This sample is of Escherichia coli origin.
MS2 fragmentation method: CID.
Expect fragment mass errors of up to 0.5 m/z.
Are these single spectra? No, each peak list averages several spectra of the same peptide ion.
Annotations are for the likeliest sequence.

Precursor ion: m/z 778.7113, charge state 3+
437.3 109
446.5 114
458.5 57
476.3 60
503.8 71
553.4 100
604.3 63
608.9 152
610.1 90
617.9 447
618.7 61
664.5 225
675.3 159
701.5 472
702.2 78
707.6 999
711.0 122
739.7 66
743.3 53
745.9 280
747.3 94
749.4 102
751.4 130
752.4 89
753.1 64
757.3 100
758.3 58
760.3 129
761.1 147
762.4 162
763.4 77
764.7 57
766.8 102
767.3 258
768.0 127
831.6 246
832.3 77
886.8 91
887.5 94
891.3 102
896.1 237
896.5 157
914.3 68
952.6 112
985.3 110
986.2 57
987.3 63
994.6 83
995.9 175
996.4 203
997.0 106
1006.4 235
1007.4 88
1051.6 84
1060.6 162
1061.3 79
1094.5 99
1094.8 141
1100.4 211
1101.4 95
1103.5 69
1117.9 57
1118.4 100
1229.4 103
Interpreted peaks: {"476.3": "y4", "604.3": "y5", "762.4": "y7", "891.3": "y8", "1006.4": "y9", "503.8": "y9²⁺", "553.4": "y10²⁺", "617.9": "y11²⁺", "711.0": "y13²⁺", "767.3": "y14²⁺", "831.6": "y15²⁺", "896.1": "y16²⁺", "952.6": "y17²⁺", "996.4": "y18²⁺", "1060.6": "y19²⁺", "707.6": "y19³⁺", "1118.4": "y20²⁺", "745.9": "y20³⁺", "914.3": "b8", "1100.4": "b10", "1229.4": "b11", "994.6": "b18²⁺", "1094.8": "b20²⁺", "664.5": "y18³⁺ or b12²⁺", "675.3": "y6 or y12²⁺", "985.3": "b9 or b18-H2O²⁺", "763.4": "y7 isotope", "1007.4": "y9 isotope", "1101.4": "b10 isotope"}
Possible peptides: {"VDESLEKLADEVDESAKEAEK": 0.99}
PTMs: none | Formula: C97H160N24O42 | Calculated mass: 2333.1122 Da | Organism: Escherichia coli